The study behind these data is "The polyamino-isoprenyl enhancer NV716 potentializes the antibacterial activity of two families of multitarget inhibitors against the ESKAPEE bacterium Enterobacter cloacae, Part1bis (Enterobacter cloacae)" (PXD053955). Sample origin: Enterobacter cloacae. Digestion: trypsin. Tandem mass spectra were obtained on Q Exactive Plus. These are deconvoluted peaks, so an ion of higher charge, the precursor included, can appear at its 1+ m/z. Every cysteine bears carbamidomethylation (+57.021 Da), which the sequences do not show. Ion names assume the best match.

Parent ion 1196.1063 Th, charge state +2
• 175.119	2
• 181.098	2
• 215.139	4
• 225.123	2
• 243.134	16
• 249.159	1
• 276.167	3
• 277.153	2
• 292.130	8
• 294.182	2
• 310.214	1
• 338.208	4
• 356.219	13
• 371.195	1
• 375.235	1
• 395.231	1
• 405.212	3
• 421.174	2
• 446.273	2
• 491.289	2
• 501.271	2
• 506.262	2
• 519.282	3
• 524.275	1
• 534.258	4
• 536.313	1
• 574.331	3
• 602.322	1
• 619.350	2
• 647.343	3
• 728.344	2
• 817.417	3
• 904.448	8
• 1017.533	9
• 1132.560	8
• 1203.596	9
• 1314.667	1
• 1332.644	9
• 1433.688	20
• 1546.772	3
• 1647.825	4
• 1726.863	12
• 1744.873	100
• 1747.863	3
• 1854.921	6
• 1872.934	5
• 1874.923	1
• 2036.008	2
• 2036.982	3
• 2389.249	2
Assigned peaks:
175.119 → y1 +R
276.167 → y2 +T
375.235 → y3 +V
446.273 → y4 +A
574.331 → y5 +Q
817.417 → y7 +NE
904.448 → y8 +S
1017.533 → y9 +L
1132.560 → y10 +D
1203.596 → y11 +A
1332.644 → y12 +E
1433.688 → y13 +T
1546.772 → y14 +L
1647.825 → y15 +T
1744.873 → y16 +P
1872.934 → y17 +Q
2036.008 → y18 +Y
243.134 → b2 +EL
356.219 → b3 +I
519.282 → b4 +Y
647.343 → b5 +Q
1726.863 → y16-H2O
1854.921 → y17-H2O
225.123 → b2-H2O
338.208 → b3-H2O
501.271 → b4-H2O
215.139 → a2
491.289 → a4
619.350 → a5
249.159 → int IY-CO
277.153 → int IY
292.130 → int YQ
405.212 → int IYQ
Interpretation: ELIYQPTLTEADLSNEQAVTR (99%)
Molecular formula: C103H167N27O38; Calculated mass: 2390.1965 Da; Bond coverage: 18 of 20; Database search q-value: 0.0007